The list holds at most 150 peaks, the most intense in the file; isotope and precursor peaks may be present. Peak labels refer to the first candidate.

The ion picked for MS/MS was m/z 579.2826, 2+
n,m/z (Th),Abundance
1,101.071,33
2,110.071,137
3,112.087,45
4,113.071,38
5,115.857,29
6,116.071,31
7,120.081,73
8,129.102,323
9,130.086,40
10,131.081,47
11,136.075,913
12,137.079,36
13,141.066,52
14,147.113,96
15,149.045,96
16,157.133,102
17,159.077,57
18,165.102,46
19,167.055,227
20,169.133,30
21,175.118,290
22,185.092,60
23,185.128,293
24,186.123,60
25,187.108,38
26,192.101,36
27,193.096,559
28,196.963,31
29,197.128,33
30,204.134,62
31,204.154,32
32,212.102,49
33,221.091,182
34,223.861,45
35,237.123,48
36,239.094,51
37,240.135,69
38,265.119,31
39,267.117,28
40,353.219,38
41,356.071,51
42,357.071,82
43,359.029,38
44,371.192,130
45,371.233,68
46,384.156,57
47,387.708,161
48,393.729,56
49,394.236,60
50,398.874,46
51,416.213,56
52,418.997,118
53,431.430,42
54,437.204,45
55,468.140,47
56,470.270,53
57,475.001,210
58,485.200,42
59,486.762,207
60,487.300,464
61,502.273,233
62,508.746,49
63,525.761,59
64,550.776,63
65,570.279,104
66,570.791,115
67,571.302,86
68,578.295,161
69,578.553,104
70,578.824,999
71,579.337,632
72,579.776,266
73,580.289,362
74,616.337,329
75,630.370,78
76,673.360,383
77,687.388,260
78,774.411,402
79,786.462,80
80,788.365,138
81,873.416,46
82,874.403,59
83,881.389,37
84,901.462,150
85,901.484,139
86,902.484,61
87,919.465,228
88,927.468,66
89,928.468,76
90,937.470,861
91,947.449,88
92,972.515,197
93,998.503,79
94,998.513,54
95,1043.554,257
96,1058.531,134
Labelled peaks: 175.118 -> y1, 487.300 -> y4, 616.337 -> y5, 673.360 -> y6, 774.411 -> y7, 387.708 -> y7++, 937.470 -> y8, 550.776 -> y9++, 221.091 -> b2, 384.156 -> b3, 485.200 -> b4, 470.270 -> y4-NH3, 919.465 -> y8-H2O, 193.096 -> a2, 570.279 -> prec-H2O++, 131.081 -> int TG-CO, 141.066 -> int TG-H2O, 159.077 -> int TG, 185.092 -> int PS, 237.123 -> int YT-CO, 265.119 -> int YT, 112.087 -> Imm-R-NH3, 136.075 -> Imm-Y, 137.079 -> Imm-Y iso1
First choice: GYYTGEPSKR (99%)
Modified residues: none; Formula: C51H76N14O17; Theoretical neutral mass: 1156.5513 Da; Error: -0.6 ppm; Matched intensity: 39%; Backbone bonds with an ion: 7 of 9; Source protein: Glutathione S-transferase 3, mitochondrial (MGST3, O14880); Termini: one end was not made by the enzyme; Order not fixed by the main ion series: P7-K9

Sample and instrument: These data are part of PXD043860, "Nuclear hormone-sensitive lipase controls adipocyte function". Organism(s): Homo sapiens. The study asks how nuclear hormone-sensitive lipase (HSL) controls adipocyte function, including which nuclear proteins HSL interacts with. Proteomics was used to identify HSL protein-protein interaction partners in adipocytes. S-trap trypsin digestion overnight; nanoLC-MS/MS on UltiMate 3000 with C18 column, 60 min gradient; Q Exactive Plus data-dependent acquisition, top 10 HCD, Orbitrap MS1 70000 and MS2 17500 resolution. Protease: trypsin. Processing: isotope clusters collapsed and converted to charge 1; other peaks left as measured.